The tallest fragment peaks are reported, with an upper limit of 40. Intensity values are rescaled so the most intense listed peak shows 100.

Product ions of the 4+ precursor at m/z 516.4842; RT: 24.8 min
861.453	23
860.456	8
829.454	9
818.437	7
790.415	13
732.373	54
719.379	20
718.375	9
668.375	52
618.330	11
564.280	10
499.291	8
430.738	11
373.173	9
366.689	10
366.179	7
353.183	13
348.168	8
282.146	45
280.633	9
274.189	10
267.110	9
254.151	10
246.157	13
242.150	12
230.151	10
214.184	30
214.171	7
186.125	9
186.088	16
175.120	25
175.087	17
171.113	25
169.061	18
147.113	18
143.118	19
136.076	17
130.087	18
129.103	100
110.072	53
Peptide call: PSHHTQAVEAADMDAPEEK (toss-up)
Measured neutral mass: 2061.908 Da
Fragment annotation: 147.113 is y1 | 280.633 is b5^2+ | 129.103 is y1-18 | 130.087 is y1-17 | 110.072 is H immonium

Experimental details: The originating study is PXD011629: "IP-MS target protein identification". Recorded for this sample: material: SDS-PAGE gel band of immunoprecipitate; treatment: immunoprecipitation with monoclonal antibody; extract: antibody pull-down, in-gel digest. enzyme=trypsin. Ion dissociation was performed by HCD.